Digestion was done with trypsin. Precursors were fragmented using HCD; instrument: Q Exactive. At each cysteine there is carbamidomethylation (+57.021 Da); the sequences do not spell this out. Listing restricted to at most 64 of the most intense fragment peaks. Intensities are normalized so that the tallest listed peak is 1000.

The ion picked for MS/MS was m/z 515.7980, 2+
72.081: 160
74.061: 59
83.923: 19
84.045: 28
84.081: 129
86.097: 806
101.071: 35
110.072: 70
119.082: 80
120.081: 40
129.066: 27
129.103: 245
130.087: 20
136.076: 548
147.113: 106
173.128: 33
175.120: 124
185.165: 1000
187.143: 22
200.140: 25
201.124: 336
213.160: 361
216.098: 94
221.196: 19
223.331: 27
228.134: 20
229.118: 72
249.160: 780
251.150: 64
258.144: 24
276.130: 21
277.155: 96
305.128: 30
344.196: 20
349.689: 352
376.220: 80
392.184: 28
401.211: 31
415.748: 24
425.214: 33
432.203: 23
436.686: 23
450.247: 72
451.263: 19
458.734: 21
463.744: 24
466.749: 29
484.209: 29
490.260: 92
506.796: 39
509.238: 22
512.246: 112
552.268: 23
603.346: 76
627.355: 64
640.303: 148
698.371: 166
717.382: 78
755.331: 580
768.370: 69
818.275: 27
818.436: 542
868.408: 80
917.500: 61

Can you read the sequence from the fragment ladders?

Given a precursor m/z of 515.7980 and a charge of 2+, the neutral mass equals 1029.581 Da.

y series from the C-terminal end, starting value H2O + H+ (19.018):
y1 147.113: +128.095 = K
y3 376.220: +229.107 = possibly Q + T
y4 490.260: +114.040 = N
y5 603.346: +113.086 = L/I
y6 717.382: +114.036 = N
y7 818.436: +101.054 = T
y8 917.500: +99.064 = V
Final y -> MH+: 113.09 = L/I

These singly charged ions give only part of the sequence: LVTNLN<gap 229.107>K. Any L could be I.

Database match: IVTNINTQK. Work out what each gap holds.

229.107: TQ, 229.106 by calculation
Its calculated mass is 1029.582 Da, and the precursor gives 1029.581.

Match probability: 99%
Assignments: imm(V) 72.081, imm(T) 74.061, imm(Q-NH3) 84.045, imm(K-NH3) 84.081, imm(L/I) 86.097, imm(Q) 101.071, y1-H2O 129.103, y1-NH3 130.087, y1 147.113, internal-VT-CO 173.128, a2 185.165, internal-NI-CO 200.140, internal-VT 201.124, b2 213.160, internal-TN 216.098, internal-NI 228.134, y2-NH3 258.144, y3 376.220, y7-NH3^2 401.211, y8-H2O^2 450.247, y4 490.260, precursor-H2O^2 506.796, y5 603.346, y6 717.382, y7 818.436, y8 917.500